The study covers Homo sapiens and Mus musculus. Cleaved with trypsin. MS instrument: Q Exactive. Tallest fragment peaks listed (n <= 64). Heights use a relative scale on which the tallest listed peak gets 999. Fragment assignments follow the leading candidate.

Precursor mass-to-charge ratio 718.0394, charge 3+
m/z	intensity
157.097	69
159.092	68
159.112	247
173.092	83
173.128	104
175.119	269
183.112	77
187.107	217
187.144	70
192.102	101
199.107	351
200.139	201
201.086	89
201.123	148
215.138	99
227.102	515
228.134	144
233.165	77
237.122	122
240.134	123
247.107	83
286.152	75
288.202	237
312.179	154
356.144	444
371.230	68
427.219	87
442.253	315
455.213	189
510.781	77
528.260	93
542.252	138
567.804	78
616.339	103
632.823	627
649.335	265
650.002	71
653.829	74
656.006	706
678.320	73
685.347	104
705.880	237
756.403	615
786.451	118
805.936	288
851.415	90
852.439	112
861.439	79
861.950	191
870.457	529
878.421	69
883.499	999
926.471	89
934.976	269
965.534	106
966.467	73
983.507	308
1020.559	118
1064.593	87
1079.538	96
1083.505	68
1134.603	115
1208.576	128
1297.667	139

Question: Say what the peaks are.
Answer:
175.119 y1
288.202 y2
616.339 y5
786.451 y7
883.499 y8
442.253 y8++
1020.559 y9
510.781 y9++
1134.603 y10
567.804 y10++
1297.667 y11
649.335 y11++
705.880 y12++
756.403 y13++
805.936 y14++
870.457 y15++
934.976 y16++
983.507 y17++
656.006 y17+++
187.107 b2
542.252 b5
861.950 y15-NH3++
926.471 y16-NH3++
159.112 a2
173.092 int. AE-CO
173.128 int. VT-CO
183.112 int. VT-H2O
187.144 int. TI-CO
199.107 int. PE-CO
201.086 int. AE
201.123 int. VT
215.138 int. TI
227.102 int. PE
356.144 int. PEE
455.213 int. PEEV
528.260 int. IYNH

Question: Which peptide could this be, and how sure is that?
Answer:
* VSPEEVTIYNHPGIQAELR (confidence 0.99)